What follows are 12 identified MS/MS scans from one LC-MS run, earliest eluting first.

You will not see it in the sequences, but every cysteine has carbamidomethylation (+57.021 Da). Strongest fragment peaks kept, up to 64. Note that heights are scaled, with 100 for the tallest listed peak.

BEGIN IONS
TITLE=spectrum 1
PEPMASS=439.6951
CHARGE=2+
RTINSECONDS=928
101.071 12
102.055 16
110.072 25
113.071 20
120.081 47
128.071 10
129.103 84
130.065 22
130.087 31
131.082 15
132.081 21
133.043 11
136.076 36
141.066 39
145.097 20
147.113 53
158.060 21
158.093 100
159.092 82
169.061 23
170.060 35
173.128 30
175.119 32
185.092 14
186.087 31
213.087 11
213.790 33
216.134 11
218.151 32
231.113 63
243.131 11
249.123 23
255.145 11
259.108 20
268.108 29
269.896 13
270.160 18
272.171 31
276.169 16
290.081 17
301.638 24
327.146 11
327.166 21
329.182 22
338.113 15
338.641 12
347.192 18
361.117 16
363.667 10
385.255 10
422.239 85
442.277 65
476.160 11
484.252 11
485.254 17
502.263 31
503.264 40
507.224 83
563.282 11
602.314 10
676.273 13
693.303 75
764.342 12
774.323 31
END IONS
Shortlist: {"NAWCEAK": "confident"}
Backbone bonds with an ion: 6 of 6
Source protein: Neuroblastoma suppressor of tumorigenicity 1 (nbl1.S, A0A1L8FHM0)
Ion assignments:
147.113 y1
218.151 y2
347.192 y3
507.224 y4
693.303 y5
764.342 y6
186.087 b2
129.103 y1-H2O
130.087 y1-NH3
329.182 y3-H2O
676.273 y5-NH3
338.641 y5-NH3^2
169.061 b2-NH3
158.093 a2
361.117 int(CEA)
476.160 int(WCE)
102.055 imm(E)
133.043 imm(C(cam))
159.092 imm(W)

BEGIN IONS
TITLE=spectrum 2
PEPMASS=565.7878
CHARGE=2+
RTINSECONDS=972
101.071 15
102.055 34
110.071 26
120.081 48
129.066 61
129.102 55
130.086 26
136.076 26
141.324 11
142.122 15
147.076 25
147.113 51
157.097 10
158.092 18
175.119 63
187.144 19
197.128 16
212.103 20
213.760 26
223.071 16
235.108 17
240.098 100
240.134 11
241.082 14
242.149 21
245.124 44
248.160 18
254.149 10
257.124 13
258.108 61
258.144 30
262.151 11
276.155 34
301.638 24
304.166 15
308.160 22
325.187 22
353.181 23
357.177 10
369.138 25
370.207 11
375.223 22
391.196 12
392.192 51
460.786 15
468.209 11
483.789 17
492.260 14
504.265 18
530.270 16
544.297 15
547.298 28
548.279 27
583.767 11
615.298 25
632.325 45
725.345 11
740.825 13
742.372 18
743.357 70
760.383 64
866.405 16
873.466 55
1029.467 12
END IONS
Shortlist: {"EQIQQEVEK": "confident"}
Backbone bonds with an ion: 7 of 8
Source protein: Apolipoprotein A-IV (LOC494693, Q640E4)
Ion assignments:
147.113 y1
276.155 y2
375.223 y3
504.265 y4
632.325 y5
760.383 y6
873.466 y7
258.108 b2
129.102 y1-H2O
130.086 y1-NH3
258.144 y2-H2O
615.298 y5-NH3
742.372 y6-H2O
743.357 y6-NH3
492.260 y8-H2O^2
240.098 b2-H2O
241.082 b2-NH3
353.181 b3-H2O
102.055 a1
242.149 int(QI)
257.124 int(QQ)
357.177 int(QEV)
370.207 int(QIQ)
101.071 imm(Q)

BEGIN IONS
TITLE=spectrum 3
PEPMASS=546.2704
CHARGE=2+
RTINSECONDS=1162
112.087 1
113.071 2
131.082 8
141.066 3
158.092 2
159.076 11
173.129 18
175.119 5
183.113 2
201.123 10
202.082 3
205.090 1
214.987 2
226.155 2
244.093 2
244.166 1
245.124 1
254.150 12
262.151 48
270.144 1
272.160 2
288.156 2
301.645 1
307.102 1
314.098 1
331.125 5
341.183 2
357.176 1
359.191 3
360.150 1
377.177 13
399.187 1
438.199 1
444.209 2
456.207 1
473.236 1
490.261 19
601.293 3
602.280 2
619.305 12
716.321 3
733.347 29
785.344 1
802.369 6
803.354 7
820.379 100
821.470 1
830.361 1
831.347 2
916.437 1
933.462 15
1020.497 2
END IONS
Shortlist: {"ASISNEIDSR": "confident"}
Backbone bonds with an ion: 9 of 9
Ion assignments:
175.119 y1
262.151 y2
377.177 y3
490.261 y4
619.305 y5
733.347 y6
820.379 y7
933.462 y8
1020.497 y9
159.076 b2
272.160 b3
359.191 b4
473.236 b5
602.280 b6
158.092 y1-NH3
245.124 y2-NH3
360.150 y3-NH3
601.293 y5-H2O
301.645 y5-NH3^2
716.321 y6-NH3
802.369 y7-H2O
803.354 y7-NH3
916.437 y8-NH3
141.066 b2-H2O
254.150 b3-H2O
341.183 b4-H2O
456.207 b5-NH3
131.082 a2
244.166 a3
173.129 int(SI-CO)
183.113 int(SI-H2O)
201.123 int(SI)
202.082 int(SN)
244.093 int(NE)
270.144 int(SIS-H2O)
288.156 int(SIS)
331.125 int(SNE)
357.176 int(NEI)
444.209 int(ISNE)
112.087 imm(R-NH3)

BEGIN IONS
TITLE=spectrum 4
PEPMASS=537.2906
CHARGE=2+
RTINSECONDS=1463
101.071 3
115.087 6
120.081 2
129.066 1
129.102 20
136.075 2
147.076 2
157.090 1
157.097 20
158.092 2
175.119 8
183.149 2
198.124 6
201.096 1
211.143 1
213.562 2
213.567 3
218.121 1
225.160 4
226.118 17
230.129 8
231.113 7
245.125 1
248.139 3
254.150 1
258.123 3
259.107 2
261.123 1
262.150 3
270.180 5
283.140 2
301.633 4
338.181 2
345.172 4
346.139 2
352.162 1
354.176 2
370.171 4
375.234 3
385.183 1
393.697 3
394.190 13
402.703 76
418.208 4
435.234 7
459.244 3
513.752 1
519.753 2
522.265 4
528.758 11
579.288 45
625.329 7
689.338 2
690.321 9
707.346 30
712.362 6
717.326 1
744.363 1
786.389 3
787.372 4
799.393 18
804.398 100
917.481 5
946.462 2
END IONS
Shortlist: {"GVLPQGSPYR": "confident"}
Backbone bonds with an ion: 8 of 9
Source protein: T-kininogen 1 isoform X1 (kng1.S, A0A8J1KTU5)
Ion assignments:
175.119 y1
338.181 y2
435.234 y3
522.265 y4
579.288 y5
707.346 y6
354.176 y6^2
804.398 y7
402.703 y7^2
917.481 y8
459.244 y8^2
157.097 b2
270.180 b3
158.092 y1-NH3
418.208 y3-NH3
689.338 y6-H2O
690.321 y6-NH3
345.172 y6-H2O^2
786.389 y7-H2O
787.372 y7-NH3
393.697 y7-H2O^2
394.190 y7-NH3^2
129.102 a2
183.149 int(LP-CO)
198.124 int(PQ-CO)
211.143 int(LP)
226.118 int(PQ)
261.123 int(PY)
283.140 int(PQG)
370.171 int(PQGS)
101.071 imm(Q)
136.075 imm(Y)
Another precursor seems to contribute: QFSSSYLSR (2+, m/z 537.76): y2 262.150, y3 375.234, y5 625.329, y6 712.362, y7 799.393, y8 946.462

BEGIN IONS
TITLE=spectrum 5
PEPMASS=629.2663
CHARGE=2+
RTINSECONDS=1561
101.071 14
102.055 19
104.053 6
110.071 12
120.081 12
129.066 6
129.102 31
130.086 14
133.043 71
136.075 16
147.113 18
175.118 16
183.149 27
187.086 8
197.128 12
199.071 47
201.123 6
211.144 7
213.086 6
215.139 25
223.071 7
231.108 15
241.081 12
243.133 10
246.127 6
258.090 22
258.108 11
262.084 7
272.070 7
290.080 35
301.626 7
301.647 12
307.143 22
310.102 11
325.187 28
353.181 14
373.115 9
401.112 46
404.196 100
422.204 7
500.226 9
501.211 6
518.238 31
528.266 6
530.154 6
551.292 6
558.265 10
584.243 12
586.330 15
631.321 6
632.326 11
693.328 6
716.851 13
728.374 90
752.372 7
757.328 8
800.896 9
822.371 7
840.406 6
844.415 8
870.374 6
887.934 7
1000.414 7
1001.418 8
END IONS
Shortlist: {"[Gln->pyro-Glu]-QECEPINPCK": "confident"}
Backbone bonds with an ion: 8 of 9
Ion assignments:
147.113 y1
307.143 y2
404.196 y3
518.238 y4
631.321 y5
728.374 y6
241.081 b2
401.112 b3
530.154 b4
129.102 y1-H2O
130.086 y1-NH3
501.211 y4-NH3
1000.414 y8-NH3
500.226 y8-H2O^2
223.071 b2-H2O
213.086 a2
373.115 a3
325.187 int(PIN)
101.071 imm(Q)
102.055 imm(E)
133.043 imm(C(cam))
1001.418 y8-NH3 M+1

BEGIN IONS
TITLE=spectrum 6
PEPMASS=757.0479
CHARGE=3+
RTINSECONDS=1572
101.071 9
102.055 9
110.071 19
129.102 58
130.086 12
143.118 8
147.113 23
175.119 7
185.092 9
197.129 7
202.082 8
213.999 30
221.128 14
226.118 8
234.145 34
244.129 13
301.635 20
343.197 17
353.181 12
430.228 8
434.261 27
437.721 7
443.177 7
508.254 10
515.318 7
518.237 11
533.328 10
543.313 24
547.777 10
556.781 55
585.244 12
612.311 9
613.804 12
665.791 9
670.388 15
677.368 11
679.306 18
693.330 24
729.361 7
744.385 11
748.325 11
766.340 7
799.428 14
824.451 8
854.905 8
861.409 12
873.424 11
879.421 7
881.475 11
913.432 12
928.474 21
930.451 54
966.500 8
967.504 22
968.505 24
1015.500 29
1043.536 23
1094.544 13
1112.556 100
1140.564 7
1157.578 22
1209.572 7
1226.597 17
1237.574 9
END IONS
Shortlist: {"KDVSLSNEGLNPSEEHVSISK": "confident"}
Backbone bonds with an ion: 17 of 20
Ion assignments:
147.113 y1
234.145 y2
434.261 y4
533.328 y5
670.388 y6
799.428 y7
928.474 y8
1015.500 y9
508.254 y9^2
1112.556 y10
556.781 y10^2
1226.597 y11
613.804 y11^2
244.129 b2
343.197 b3
430.228 b4
543.313 b5
744.385 b7
873.424 b8
930.451 b9
1043.536 b10
1157.578 b11
129.102 y1-H2O
130.086 y1-NH3
515.318 y5-H2O
1094.544 y10-H2O
547.777 y10-H2O^2
1209.572 y11-NH3
854.905 y16-H2O^2
226.118 b2-H2O
913.432 b9-NH3
185.092 int(PS)
202.082 int(SN)
443.177 int(PSEE)
679.306 int(PSEEHV)
102.055 imm(E)
110.071 imm(H)

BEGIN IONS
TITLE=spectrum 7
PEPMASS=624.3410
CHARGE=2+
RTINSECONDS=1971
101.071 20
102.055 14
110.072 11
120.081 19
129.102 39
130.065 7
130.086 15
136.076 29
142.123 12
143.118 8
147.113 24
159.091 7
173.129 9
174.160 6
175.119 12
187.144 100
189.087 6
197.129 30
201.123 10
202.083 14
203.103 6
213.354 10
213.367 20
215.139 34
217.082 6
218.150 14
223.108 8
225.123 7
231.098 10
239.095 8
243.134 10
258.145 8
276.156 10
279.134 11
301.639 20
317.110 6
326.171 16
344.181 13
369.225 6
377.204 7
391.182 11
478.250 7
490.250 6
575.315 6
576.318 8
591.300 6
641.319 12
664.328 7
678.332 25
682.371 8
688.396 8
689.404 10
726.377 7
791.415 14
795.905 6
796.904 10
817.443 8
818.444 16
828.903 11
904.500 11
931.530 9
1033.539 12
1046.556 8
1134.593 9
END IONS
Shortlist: {"ITELLSTVDEK": "confident"}
Backbone bonds with an ion: 10 of 10
Ion assignments:
147.113 y1
276.156 y2
391.182 y3
490.250 y4
591.300 y5
678.332 y6
791.415 y7
904.500 y8
1033.539 y9
1134.593 y10
215.139 b2
344.181 b3
129.102 y1-H2O
130.086 y1-NH3
258.145 y2-H2O
197.129 b2-H2O
326.171 b3-H2O
187.144 a2
173.129 int(LS-CO)
189.087 int(ST)
201.123 int(LS)
203.103 int(TE-CO)
225.123 int(EL-H2O)
231.098 int(TE)
243.134 int(EL)
102.055 imm(E)
Another precursor seems to contribute: NSDIELSEIAR (2+, m/z 623.82): y1 175.119, b2 202.083, b3 317.110, y5 575.315, y6 688.396, y7 817.443

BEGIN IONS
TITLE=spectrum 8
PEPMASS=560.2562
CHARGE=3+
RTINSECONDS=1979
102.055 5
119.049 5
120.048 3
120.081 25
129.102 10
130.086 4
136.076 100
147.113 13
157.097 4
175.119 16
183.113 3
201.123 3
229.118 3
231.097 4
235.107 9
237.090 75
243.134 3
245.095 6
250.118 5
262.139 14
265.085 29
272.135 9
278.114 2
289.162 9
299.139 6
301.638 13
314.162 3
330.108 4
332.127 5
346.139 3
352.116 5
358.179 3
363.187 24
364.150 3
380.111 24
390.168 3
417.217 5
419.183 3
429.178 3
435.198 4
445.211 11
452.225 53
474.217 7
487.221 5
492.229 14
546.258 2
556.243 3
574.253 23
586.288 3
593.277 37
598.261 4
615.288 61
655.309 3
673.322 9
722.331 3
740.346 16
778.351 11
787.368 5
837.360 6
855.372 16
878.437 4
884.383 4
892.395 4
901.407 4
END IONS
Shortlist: {"SPM[Oxidation]IEVNNYYYNR": "confident"}
Backbone bonds with an ion: 10 of 12
Ion assignments:
175.119 y1
289.162 y2
452.225 y3
615.288 y4
778.351 y5
892.395 y6
332.127 b3
445.211 b4
574.253 b5
673.322 b6
787.368 b7
901.407 b8
272.135 y2-NH3
435.198 y3-NH3
598.261 y4-NH3
556.243 b5-H2O
655.309 b6-H2O
884.383 b8-NH3
157.097 a2
417.217 a4
546.258 a5
201.123 int(EV-CO)
229.118 int(EV)
243.134 int(IE)
245.095 int(PM[Oxidation])
250.118 int(NY-CO)
278.114 int(NY)
358.179 int(PM[Oxidation]I)
390.168 int(M[Oxidation]IE)
487.221 int(PM[Oxidation]IE)
586.288 int(PM[Oxidation]IEV)
102.055 imm(E)
136.076 imm(Y)

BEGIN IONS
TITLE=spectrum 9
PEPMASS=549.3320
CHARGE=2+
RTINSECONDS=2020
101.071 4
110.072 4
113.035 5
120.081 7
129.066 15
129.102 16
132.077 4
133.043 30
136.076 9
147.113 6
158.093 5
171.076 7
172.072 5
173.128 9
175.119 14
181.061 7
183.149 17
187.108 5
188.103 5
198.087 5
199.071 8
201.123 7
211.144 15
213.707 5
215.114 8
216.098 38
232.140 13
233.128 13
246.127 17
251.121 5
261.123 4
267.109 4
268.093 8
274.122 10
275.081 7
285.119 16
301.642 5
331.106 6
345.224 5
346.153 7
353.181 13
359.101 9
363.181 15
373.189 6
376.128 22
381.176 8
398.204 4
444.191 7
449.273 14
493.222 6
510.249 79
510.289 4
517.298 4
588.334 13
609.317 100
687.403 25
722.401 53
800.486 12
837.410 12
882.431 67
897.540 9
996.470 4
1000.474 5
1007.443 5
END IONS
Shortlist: {"ISPLVAELQK": "probable"}
Backbone bonds with an ion: 6 of 9
Ion assignments:
147.113 y1
517.298 y4
588.334 y5
687.403 y6
800.486 y7
897.540 y8
449.273 y8^2
201.123 b2
129.102 y1-H2O
173.128 a2
101.071 imm(Q)

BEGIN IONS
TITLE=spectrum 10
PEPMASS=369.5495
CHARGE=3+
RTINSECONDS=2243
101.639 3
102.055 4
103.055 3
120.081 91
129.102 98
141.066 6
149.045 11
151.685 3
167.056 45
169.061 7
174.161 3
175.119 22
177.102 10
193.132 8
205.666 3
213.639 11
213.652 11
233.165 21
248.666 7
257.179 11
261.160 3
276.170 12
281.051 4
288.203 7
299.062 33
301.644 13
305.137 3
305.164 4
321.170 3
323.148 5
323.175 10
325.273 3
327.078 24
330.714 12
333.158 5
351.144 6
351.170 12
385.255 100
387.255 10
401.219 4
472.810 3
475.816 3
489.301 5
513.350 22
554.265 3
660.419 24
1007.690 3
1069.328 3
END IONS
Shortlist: {"EGFIFKPLR": "confident"}
Backbone bonds with an ion: 7 of 8
Ion assignments:
175.119 y1
288.203 y2
385.255 y3
193.132 y3^2
513.350 y4
257.179 y4^2
660.419 y5
330.714 y5^2
387.255 y6^2
489.301 y8^2
248.666 y4-NH3^2
169.061 b2-H2O
401.219 b7-H2O^2
102.055 a1
233.165 int(FI-CO)
261.160 int(FI)
276.170 int(FK)
120.081 imm(F)

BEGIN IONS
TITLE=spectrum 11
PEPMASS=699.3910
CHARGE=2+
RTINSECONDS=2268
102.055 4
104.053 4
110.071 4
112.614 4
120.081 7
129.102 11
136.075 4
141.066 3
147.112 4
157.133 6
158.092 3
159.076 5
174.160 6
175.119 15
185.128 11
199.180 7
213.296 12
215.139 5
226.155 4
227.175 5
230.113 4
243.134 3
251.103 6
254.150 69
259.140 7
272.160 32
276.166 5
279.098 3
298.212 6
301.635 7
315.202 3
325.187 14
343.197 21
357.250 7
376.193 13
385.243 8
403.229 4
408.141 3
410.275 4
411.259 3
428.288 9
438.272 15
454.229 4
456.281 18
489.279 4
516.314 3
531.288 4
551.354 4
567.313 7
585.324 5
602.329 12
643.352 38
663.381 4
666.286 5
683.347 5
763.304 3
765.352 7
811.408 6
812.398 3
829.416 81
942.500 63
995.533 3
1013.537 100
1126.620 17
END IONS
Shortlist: {"GTLIAIEGPGISNR": "confident"}
Backbone bonds with an ion: 9 of 13
Ion assignments:
175.119 y1
376.193 y3
489.279 y4
643.352 y6
829.416 y8
942.500 y9
1013.537 y10
1126.620 y11
159.076 b2
272.160 b3
385.243 b4
456.281 b5
158.092 y1-NH3
683.347 y7-NH3
811.408 y8-H2O
995.533 y10-H2O
141.066 b2-H2O
254.150 b3-H2O
438.272 b5-H2O
551.354 b6-H2O
357.250 a4
428.288 a5
157.133 int(IA-CO)
185.128 int(IA)
199.180 int(LI-CO)
215.139 int(TL)
227.175 int(LI)
243.134 int(IE)
298.212 int(LIA)
325.187 int(GPGI)
102.055 imm(E)

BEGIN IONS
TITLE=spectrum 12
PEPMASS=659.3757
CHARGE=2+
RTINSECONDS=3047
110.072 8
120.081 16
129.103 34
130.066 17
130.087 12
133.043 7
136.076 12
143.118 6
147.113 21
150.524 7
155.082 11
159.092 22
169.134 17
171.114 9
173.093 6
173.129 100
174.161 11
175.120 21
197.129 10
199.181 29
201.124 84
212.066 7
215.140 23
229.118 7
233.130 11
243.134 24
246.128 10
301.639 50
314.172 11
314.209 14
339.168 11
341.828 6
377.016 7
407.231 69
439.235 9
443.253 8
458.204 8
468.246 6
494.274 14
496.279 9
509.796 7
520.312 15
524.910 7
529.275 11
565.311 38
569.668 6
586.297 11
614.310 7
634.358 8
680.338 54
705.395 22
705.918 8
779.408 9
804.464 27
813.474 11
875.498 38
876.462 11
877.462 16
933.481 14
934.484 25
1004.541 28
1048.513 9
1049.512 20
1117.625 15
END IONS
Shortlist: {"SLLEAVANLPYK": "confident"}
Backbone bonds with an ion: 9 of 11
Ion assignments:
147.113 y1
407.231 y3
520.312 y4
634.358 y5
705.395 y6
804.464 y7
875.498 y8
1004.541 y9
1117.625 y10
201.124 b2
314.209 b3
443.253 b4
129.103 y1-H2O
130.087 y1-NH3
496.279 b5-H2O
173.129 a2
143.118 int(AV-CO)
171.114 int(AV)
215.140 int(LE-CO)
243.134 int(LE)
314.172 int(LEA)
136.076 imm(Y)
Another precursor seems to contribute: LIKDVWGIDGPVDAAFTR (3+, m/z 658.36): y1 175.120, y4 494.274, y5 565.311, y6 680.338, y7 779.408, y8 876.462, y9 933.481, y10 1048.513

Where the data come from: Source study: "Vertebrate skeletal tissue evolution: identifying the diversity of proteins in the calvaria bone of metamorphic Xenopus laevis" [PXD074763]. In terms of species, the sample is from Xenopus laevis. Sample conditions: material: calvaria bone (frontoparietal); time: stage NF60 (metamorphic tadpole). The protease here was trypsin. MS2 spectra: HCD, acquired on Q Exactive HF-X.